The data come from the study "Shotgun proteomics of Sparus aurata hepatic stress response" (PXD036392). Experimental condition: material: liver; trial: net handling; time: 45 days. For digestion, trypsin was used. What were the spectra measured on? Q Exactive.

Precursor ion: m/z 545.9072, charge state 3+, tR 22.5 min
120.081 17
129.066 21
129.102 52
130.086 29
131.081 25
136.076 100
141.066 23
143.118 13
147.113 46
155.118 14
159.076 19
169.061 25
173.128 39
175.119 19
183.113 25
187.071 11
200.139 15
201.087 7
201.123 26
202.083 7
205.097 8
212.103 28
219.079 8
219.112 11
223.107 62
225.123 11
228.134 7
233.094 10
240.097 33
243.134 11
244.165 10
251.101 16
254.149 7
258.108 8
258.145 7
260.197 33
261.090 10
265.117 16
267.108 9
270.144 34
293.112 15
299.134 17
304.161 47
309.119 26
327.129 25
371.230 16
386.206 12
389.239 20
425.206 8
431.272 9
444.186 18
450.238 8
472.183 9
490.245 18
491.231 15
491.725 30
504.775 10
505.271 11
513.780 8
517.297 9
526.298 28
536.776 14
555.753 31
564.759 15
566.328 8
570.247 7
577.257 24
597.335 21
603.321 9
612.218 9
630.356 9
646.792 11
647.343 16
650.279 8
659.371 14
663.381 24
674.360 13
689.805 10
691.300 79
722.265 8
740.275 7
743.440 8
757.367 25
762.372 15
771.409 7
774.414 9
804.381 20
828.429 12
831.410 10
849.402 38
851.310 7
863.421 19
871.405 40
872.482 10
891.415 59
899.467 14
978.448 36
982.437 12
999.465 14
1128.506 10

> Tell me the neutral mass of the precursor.
Multiplying (m/z − 1.00728) by 3 gives a neutral mass of 1634.700 Da.

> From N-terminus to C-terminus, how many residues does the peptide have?
14 residues long.

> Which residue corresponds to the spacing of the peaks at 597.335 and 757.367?
gap=160.032; residue=cysteine (C) with carbamidomethylation; residue mass=160.031

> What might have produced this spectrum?
EGASYEQNC[Carbamidomethyl]AHELK
Confidence: 99%

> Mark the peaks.
  136.076 Y immonium
  129.102 y1-H2O
  147.113 y1
  871.405 y7
  240.097 b3-H2O
  260.197 y2
  555.753 y9-H2O^2
  491.725 y8-NH3^2
  130.086 y1-NH3
  526.298 y4
  327.129 b4-H2O
  757.367 y6
  169.061 b2-H2O
  597.335 y5
  389.239 y3
  159.076 a2
  371.230 y3-H2O
  564.759 y9^2
  491.231 y8-H2O^2
  999.465 y8
  982.437 y8-NH3
  187.071 b2
  1128.506 y9
  689.805 y11^2
  258.108 b3

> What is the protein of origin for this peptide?
NADH dehydrogenase [ubiquinone] 1 beta subcomplex subunit 10 (NDUFB10, A0A0F6MWZ7), residues 117 to 130.

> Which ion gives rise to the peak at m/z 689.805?
m/z 689.805 is labelled y11^2, which refers to the last 11 residues (SYEQNCAHELK), charge 2+.

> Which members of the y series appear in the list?
y1, y2, y3, y4, y5, y6, y7, y8, y9 and y11.

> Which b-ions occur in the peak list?
b2 and b3.